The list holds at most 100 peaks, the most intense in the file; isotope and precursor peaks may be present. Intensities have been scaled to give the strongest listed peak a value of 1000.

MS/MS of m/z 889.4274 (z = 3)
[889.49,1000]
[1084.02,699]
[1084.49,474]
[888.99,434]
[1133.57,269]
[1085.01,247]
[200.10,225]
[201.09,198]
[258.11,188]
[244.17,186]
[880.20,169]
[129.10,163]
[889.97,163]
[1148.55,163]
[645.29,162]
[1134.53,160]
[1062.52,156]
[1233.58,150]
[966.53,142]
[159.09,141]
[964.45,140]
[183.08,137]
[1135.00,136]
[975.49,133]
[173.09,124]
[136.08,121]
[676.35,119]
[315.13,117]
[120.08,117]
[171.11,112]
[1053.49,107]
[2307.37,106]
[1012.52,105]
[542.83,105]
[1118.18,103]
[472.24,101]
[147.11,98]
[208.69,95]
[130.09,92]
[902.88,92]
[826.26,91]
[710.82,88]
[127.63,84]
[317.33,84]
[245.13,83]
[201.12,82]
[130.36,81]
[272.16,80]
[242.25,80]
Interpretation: AEGLEPAAWVNEMIASGSTSFYSVK plus a sodium ion in place of a proton (+21.982 Da), site not determined (low)
Matched peaks: 120.08 imm F, 129.10 y1-H2O, 130.09 y1-NH3, 136.08 imm Y, 147.11 y1, 159.09 imm W, 173.09 a2, 183.08 b2-H2O, 201.09 b2, 258.11 b3, 272.16 int IAS, 964.45 y17^2, 975.49 y9, 1062.52 y10, 1084.02 y20^2, 1133.57 y11, 1148.55 y21^2, 1233.58 y23^2

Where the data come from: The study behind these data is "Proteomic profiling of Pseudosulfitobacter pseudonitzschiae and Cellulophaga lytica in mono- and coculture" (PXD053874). Species listed for the study: Cellulophaga lytica and Pseudosulfitobacter pseudonitzschiae. Conditions of this sample: material: cells from agar colonies; medium: RMAR agar (1.2% agar). Enzymatic digestion was performed using trypsin. Spectra were acquired by HCD fragmentation; the instrument was Orbitrap Exploris 480.